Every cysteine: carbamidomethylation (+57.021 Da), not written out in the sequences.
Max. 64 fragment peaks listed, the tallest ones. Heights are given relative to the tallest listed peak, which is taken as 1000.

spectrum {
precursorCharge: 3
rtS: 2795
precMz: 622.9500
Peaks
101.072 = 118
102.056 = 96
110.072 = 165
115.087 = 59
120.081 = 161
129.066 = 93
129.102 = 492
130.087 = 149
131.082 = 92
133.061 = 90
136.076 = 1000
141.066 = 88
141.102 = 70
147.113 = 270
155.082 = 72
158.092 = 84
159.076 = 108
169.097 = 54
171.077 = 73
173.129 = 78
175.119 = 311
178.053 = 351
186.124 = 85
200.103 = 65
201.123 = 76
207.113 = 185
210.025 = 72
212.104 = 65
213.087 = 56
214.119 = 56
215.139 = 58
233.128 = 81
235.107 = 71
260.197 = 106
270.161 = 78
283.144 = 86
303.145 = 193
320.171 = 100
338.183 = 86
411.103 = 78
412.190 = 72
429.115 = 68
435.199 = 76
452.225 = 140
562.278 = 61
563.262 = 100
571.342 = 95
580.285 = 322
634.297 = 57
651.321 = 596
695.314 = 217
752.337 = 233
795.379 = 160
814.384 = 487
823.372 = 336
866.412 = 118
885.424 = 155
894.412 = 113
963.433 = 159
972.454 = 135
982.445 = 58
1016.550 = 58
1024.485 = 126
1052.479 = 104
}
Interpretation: YRPYDGAASAYAQNYR at M+1
Assignment confidence: probable, 90%
Calculated mass: 1864.8493 Da
Cleavages seen: 12 of 15
From protein: Protein transport protein Sec16A (SEC16A, O15027)
Order not shown by the fragments: Y1-R2, P3-Y4, A12-Q13
Peak assignments:
mz,ion
136.076,imm. Y
651.321,y5
814.384,y6
823.372,b7
580.285,b4
175.119,y1
752.337,b6
695.314,b5
303.145,b2-NH3
207.113,int. AY-CO
795.379,a7
963.433,b9-H2O
885.424,y7
452.225,y3
972.454,y8
1024.485,a10
101.072,imm. Q
866.412,a8
894.412,b8
159.076,int. AS
1052.479,b10
320.171,b2
563.262,b4-NH3
129.066,int. GA
131.082,int. AS-CO
141.066,int. AS-H2O
338.183,y2
158.092,y1-NH3
435.199,y3-NH3
412.190,b7 2+
235.107,int. AY
200.103,int. AQ
562.278,b4-H2O
634.297,y5-NH3

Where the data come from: Biological source: Homo sapiens. Experimental condition: material: peripheral blood mononuclear cells; treatment: untreated control; extract: cytoplasmic proteins; method: LC-MS/MS, Q Exactive. The enzyme used for digestion was trypsin. Spectra were acquired by HCD fragmentation.